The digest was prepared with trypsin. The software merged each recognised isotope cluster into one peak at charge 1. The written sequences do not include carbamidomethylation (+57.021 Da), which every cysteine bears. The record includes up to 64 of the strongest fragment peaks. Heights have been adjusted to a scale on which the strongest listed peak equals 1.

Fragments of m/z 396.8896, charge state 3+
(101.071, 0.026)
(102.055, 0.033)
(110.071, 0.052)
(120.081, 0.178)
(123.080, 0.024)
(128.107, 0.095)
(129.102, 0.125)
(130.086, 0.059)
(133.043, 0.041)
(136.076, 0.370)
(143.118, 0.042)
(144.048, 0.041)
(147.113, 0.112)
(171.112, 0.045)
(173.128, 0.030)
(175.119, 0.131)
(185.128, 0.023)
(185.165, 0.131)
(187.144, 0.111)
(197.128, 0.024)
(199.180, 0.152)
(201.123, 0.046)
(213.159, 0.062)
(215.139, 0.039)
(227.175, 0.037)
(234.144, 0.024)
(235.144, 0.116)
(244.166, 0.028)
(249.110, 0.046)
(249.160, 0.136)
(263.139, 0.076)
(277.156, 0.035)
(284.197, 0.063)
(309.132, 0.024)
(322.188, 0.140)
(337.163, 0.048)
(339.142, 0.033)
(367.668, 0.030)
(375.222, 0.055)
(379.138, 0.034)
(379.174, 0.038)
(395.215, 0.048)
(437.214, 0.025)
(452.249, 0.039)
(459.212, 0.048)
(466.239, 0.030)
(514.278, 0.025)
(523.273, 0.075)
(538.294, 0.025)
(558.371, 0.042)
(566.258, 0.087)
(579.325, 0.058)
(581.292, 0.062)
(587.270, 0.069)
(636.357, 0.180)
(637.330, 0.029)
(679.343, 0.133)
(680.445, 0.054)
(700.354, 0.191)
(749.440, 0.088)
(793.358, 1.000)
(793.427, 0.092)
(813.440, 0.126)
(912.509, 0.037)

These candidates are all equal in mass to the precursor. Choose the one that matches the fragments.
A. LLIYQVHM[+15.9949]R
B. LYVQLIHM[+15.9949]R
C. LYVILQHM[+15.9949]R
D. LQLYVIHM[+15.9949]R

Answer: C
Match counts for b and y ions: 4 for A, 6 for B, 8 for C and 3 for D.

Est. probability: 0.99
Matched peaks: Q immonium (101.07); H immonium (110.07); Y immonium (136.08); y1 (175.12); a2 (249.16); b2 (277.16); y3-CH4SO (395.22); y3 (459.21); y4-CH4SO (523.27); y8^2 (538.29); y4 (587.27); y5-CH4SO (636.36); y5 (700.35); y6-CH4SO (749.44); y6 (813.44); y7 (912.51)